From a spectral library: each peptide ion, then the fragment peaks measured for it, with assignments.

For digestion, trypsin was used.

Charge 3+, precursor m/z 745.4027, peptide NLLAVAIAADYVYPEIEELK
136.076 [65%] = immonium Y
147.106 [5%]
183.118 [4%]
200.139 [29%] = a2
228.133 [15%] = b2
235.141 [5%]
242.153 [6%]
260.192 [5%]
284.190 [4%]
341.220 [16%] = b3
355.228 [6%]
372.177 [3%] = EIE internal
412.256 [12%] = b4
469.235 [5%]
469.381 [4%]
511.335 [7%]
518.283 [8%] = y4
553.365 [5%]
565.337 [6%] = b6-17
582.358 [16%] = b6
598.272 [11%] = PEIEE internal
631.359 [10%] = y5
678.418 [5%] = b7-17
695.445 [11%] = b7
704.362 [4%]
711.356 [7%] = PEIEEL internal
749.457 [4%] = b8-17
760.387 [9%]
766.484 [11%] = b8
837.516 [5%] = b9
857.462 [100%] = y7
874.425 [4%]
952.547 [8%] = b10
1002.515 [4%] = y8-18
1020.525 [52%] = y8
1119.594 [16%] = y9
1282.665 [7%] = y10
1397.693 [6%] = y11
1468.723 [5%] = y12
1539.778 [4%] = y13
How sure: 0.99

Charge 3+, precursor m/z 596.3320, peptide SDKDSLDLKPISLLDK
129.102 [100%] = y1-18
147.113 [8%] = y1
157.066 [4%]
175.076 [4%]
183.148 [11%] = PI-28 internal
187.144 [3%]
203.066 [3%] = b2
211.144 [4%] = PI internal
226.119 [5%]
242.186 [4%] = LK internal
244.129 [4%] = y2-18
262.140 [10%] = y2
280.166 [2%]
298.169 [8%]
316.150 [3%] = DSL internal
375.221 [5%] = y3
389.197 [4%]
411.258 [7%] = PISL internal
431.182 [4%]
446.191 [7%] = b4
488.311 [3%] = y4
496.323 [3%]
524.335 [3%]
533.217 [3%] = b5
559.272 [6%]
575.339 [14%] = y5
628.288 [3%] = b6-18
639.373 [5%] = PISLLD internal
646.303 [4%] = b6
672.354 [3%]
688.425 [7%] = y6
743.319 [3%] = b7-18
761.330 [13%] = b7
767.463 [3%] = y7-18
785.477 [52%] = y7
785.481 [14%]
846.418 [3%] = a8
856.410 [2%] = b8-18
874.416 [5%] = b8
913.573 [5%] = y8
How sure: 0.99